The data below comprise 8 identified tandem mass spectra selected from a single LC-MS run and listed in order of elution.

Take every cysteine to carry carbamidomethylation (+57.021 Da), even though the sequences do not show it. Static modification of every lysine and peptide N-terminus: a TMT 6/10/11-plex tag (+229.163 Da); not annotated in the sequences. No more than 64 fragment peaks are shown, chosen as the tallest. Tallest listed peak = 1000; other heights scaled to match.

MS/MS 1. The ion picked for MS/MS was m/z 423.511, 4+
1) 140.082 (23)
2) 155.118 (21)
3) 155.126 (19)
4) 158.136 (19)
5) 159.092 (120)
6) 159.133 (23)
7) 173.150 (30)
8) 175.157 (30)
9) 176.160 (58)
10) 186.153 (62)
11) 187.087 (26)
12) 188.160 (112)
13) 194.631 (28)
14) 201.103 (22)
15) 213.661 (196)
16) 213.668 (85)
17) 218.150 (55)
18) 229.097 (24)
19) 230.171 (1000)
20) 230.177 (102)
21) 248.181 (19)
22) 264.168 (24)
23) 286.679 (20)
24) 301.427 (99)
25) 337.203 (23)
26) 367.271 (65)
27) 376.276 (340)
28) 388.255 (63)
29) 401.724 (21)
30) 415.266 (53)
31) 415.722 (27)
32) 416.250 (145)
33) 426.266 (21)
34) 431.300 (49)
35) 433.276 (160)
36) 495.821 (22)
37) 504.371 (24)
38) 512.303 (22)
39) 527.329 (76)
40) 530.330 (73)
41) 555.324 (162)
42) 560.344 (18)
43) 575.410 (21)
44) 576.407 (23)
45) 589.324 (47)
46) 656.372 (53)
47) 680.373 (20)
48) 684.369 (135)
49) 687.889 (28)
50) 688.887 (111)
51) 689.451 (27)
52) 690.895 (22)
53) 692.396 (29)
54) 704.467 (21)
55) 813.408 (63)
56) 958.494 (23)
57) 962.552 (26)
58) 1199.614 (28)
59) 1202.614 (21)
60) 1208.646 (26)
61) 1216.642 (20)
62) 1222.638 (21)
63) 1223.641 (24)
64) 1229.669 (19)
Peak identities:
159.092: imm. W
230.171: tag ion
286.679: b2 2+
367.271: y2 2+
376.276: y1
388.255: a1
415.722: b4 2+
416.250: b1
431.300: y3 2+
495.821: y4 2+
555.324: b2-NH3
560.344: y5 2+
684.369: b3-NH3
813.408: b4-NH3
958.494: b5
Potential peptides:
  WREEQKK | 0.99

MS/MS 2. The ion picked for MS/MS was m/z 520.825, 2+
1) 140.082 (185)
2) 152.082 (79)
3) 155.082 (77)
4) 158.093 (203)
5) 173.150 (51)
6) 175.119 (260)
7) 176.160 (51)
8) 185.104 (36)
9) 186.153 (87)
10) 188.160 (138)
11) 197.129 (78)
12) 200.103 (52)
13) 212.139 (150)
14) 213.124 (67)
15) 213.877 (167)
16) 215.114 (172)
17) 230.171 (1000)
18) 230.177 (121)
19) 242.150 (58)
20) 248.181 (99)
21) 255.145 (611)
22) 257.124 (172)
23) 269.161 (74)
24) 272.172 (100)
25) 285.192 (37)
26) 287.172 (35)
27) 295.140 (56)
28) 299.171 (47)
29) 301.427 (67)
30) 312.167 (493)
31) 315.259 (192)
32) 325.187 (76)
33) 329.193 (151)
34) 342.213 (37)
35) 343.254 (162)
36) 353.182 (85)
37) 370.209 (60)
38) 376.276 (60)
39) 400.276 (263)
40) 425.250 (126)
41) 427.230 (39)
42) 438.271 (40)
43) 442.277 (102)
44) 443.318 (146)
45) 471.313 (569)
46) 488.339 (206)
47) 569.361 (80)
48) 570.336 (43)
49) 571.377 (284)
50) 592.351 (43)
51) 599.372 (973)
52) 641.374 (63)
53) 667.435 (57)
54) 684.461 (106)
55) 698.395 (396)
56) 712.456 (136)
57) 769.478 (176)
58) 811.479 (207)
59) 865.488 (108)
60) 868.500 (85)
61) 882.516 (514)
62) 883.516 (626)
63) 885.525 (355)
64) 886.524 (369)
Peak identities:
155.082: GP internal
158.093: y1-NH3
175.119: y1
200.103: AQ internal
230.171: tag ion
242.150: QL internal
255.145: y2-NH3
257.124: GAQ internal
272.172: y2
299.171: QLG internal
312.167: y3-NH3
315.259: a1
329.193: y3
343.254: b1
370.209: GAQL internal
400.276: b2
425.250: y4-NH3
442.277: y4
443.318: a3
471.313: b3
570.336: y5
571.377: a4
599.372: b4
641.374: y6
684.461: a5
698.395: y7
712.456: b5
769.478: b6
Potential peptides:
  LGAQLGPR | 0.99

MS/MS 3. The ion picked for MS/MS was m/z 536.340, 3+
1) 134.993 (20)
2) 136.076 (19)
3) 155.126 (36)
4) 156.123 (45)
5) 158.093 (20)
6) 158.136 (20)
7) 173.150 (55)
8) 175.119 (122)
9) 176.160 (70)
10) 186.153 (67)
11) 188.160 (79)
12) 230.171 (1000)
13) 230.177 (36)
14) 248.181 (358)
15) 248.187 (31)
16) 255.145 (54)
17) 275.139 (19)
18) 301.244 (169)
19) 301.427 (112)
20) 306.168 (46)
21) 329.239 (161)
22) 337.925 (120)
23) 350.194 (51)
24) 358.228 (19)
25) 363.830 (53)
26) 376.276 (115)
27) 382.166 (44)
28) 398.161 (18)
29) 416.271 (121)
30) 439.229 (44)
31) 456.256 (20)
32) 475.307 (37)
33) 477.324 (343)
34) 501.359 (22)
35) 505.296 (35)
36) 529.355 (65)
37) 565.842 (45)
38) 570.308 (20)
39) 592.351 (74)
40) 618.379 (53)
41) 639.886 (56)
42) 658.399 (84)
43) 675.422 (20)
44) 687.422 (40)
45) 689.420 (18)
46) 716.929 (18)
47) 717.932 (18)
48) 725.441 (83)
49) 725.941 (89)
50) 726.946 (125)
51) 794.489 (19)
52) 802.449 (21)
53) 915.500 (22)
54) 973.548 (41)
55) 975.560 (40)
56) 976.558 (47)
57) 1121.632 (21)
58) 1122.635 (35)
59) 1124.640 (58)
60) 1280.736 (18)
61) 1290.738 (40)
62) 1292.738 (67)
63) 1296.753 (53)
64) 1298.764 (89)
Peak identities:
230.171: tag ion
301.244: a1
329.239: b1
376.276: y1
416.271: b2
475.307: y4 2+
477.324: y2
501.359: a3
529.355: b3
565.842: b6 2+
592.351: y3
639.886: y7 2+
658.399: b4
687.422: SLEK internal
Potential peptides:
  VSLEKDTK | 0.99

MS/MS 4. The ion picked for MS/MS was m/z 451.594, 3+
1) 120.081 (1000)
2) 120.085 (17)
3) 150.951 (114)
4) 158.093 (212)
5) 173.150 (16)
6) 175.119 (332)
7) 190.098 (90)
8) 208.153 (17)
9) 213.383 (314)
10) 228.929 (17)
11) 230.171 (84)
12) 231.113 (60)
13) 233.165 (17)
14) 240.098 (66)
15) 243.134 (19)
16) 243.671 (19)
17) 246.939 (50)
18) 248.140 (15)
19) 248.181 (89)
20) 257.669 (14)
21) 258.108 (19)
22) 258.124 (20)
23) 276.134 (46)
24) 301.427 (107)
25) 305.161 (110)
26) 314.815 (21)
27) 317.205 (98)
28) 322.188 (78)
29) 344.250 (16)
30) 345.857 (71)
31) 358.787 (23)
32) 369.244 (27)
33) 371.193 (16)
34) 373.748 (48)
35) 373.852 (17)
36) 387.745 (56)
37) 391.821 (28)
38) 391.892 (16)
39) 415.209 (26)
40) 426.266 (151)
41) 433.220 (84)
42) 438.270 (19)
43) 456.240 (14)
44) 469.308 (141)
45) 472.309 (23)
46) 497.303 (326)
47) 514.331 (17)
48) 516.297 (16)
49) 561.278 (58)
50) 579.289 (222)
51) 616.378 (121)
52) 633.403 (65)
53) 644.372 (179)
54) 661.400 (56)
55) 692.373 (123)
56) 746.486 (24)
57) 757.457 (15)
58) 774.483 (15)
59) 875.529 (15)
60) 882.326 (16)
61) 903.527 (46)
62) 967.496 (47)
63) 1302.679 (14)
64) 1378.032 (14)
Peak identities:
120.081: imm. F
158.093: y1-NH3
175.119: y1
230.171: tag ion
240.098: EQ-H2O internal
243.134: LE internal
248.140: QF-CO internal
257.669: b3 2+
258.108: EQ internal
276.134: QF internal
305.161: y2-NH3
322.188: y2
371.193: LEQ internal
387.745: b5 2+
426.266: b2-NH3
433.220: y3-NH3
497.303: b3-NH3
514.331: b3
516.297: b7 2+
561.278: y4-H2O
579.289: y4
633.403: a4
644.372: b4-NH3
661.400: b4
692.373: y5
746.486: a5
757.457: b5-NH3
774.483: b5
875.529: a6
903.527: b6
967.496: y8
Potential peptides:
  RGAFLEQFR | 0.99

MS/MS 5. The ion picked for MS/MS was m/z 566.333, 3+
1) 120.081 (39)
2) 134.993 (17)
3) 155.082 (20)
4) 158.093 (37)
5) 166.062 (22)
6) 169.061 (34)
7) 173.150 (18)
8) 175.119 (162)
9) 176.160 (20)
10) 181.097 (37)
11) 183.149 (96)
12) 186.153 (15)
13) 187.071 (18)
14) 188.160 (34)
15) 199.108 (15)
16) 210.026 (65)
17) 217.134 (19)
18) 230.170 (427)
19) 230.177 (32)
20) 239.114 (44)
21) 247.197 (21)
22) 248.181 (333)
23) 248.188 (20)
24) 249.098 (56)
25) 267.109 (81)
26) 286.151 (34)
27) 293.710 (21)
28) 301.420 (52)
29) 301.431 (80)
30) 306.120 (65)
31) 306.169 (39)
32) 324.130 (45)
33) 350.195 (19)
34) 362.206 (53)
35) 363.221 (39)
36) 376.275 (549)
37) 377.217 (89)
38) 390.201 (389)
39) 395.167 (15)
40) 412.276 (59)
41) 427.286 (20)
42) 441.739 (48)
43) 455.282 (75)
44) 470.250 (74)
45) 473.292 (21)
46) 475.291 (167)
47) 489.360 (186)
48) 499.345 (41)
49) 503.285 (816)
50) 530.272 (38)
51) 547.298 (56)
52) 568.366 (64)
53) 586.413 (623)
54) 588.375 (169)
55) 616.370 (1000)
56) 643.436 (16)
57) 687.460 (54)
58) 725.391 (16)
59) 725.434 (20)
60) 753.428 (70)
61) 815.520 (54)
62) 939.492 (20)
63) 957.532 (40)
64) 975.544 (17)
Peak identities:
169.061: EG-H2O internal
181.097: TP-H2O internal
187.071: EG internal
199.108: TP internal
230.170: tag ion
239.114: HE-CO internal
249.098: HE-H2O internal
267.109: HE internal
293.710: y3 2+
306.120: HEG-H2O internal
324.130: HEG internal
362.206: a1
376.275: y1
377.217: b4 2+
390.201: b1
395.167: HEGA internal
441.739: b5 2+
470.250: b6 2+
475.291: a2
489.360: y2
503.285: b2
586.413: y3
588.375: a3
616.370: b3
687.460: y4
725.434: a4
753.428: b4
815.520: y6
939.492: b6
Potential peptides:
  CLIHEGATPIK | 0.99

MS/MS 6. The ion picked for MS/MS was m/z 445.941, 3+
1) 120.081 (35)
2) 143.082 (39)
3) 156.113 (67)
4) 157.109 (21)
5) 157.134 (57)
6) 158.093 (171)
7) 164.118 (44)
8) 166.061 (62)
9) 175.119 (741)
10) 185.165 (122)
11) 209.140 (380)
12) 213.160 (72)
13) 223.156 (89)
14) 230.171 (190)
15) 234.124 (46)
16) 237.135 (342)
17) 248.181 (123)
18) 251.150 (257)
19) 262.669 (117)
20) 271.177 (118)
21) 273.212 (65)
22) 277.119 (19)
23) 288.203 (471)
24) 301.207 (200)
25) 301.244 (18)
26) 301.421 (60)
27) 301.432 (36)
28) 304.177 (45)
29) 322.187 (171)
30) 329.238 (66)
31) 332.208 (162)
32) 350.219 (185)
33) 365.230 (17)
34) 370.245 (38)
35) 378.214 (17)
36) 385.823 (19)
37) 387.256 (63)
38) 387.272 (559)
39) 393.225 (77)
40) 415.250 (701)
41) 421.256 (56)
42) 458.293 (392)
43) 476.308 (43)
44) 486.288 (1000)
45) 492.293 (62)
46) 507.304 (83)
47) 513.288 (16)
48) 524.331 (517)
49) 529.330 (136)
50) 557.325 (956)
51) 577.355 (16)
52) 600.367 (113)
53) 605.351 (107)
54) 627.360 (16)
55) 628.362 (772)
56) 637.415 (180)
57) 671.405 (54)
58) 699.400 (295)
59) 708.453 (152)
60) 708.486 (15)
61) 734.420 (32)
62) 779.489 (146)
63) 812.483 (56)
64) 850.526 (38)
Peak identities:
143.082: AA internal
157.109: y1-H2O
158.093: y1-NH3
175.119: y1
185.165: VL-CO internal
209.140: HV-CO internal
213.160: VL internal
223.156: LH-CO internal
230.171: tag ion
237.135: HV internal
251.150: LH internal
262.669: y4 2+
271.177: y2-NH3
273.212: a1
288.203: y2
301.207: b1
322.187: ALH internal
350.219: LHV internal
370.245: y3-NH3
387.256: a2
387.272: y3
393.225: AALH internal
415.250: b2
421.256: ALHV internal
458.293: a3
486.288: b3
507.304: y4-NH3
524.331: y4
529.330: a4
557.325: b4
600.367: a5
628.362: b5
637.415: y5
671.405: a6
699.400: b6
708.453: y6
779.489: y7
812.483: b7
850.526: y8
Potential peptides:
  ANAAAALHVLR | 0.99

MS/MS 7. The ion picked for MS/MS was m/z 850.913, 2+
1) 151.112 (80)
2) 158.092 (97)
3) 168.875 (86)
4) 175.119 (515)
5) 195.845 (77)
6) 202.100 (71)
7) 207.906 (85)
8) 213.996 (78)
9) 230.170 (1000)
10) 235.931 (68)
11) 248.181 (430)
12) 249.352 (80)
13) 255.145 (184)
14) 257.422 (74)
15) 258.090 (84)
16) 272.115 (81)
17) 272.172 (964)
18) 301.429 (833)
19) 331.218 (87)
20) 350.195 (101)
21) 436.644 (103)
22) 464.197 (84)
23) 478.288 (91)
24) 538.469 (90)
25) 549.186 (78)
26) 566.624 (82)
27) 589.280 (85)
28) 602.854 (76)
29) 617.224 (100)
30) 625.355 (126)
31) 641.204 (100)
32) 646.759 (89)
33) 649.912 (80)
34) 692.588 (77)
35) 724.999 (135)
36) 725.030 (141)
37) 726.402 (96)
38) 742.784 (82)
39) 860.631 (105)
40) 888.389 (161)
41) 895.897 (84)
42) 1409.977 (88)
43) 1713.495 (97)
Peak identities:
158.092: y1-NH3
175.119: y1
230.170: tag ion
255.145: y2-NH3
272.172: y2
331.218: b1
478.288: b2
617.224: PCTEE internal
625.355: b3
726.402: b4
888.389: y7
Potential peptides:
  TFFTSPCTEEPR | 0.99

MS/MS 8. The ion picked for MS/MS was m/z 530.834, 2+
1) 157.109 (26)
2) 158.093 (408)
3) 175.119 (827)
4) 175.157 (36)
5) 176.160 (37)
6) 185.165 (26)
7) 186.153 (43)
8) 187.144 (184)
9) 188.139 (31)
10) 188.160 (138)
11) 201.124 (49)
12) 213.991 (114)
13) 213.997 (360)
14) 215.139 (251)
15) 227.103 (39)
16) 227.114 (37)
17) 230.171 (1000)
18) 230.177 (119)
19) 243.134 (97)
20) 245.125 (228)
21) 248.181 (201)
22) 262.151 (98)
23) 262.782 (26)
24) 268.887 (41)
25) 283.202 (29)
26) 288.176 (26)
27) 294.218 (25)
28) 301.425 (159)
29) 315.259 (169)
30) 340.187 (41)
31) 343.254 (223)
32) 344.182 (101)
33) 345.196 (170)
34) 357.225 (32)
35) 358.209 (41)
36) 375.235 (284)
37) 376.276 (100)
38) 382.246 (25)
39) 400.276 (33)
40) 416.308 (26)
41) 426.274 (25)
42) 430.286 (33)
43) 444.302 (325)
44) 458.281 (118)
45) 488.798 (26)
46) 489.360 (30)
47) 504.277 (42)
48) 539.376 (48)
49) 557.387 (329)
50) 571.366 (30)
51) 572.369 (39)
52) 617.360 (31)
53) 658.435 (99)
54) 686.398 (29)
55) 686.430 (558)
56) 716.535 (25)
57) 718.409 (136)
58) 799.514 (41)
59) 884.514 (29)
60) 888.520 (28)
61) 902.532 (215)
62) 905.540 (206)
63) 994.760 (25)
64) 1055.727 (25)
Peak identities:
157.109: y1-H2O
158.093: y1-NH3
175.119: y1
187.144: TI-CO internal
201.124: LS internal
215.139: TI internal
230.171: tag ion
243.134: IE internal
245.125: y2-NH3
262.151: y2
315.259: a1
343.254: b1
344.182: TIE internal
357.225: y3-H2O
358.209: y3-NH3
375.235: y3
416.308: a2
444.302: b2
504.277: y4
539.376: b3-H2O
557.387: b3
617.360: y5
658.435: a4
686.430: b4
718.409: y6
799.514: b5
Potential peptides:
  LTIELSR | 0.99

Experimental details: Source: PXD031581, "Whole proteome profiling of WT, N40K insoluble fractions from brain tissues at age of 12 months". Source species: Mus musculus. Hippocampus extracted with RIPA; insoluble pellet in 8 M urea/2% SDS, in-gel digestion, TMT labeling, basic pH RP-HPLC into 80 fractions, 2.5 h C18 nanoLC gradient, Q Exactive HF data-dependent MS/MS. Recorded for this sample: run type: fraction series; material: hippocampus; time: 12 months of age; extract: RIPA-insoluble fraction (8 M urea, 2% SDS); tmt mix: wild type and N40K transgenic; fraction: 15. The proteins had been digested by trypsin. These are HCD spectra acquired on Q Exactive HF.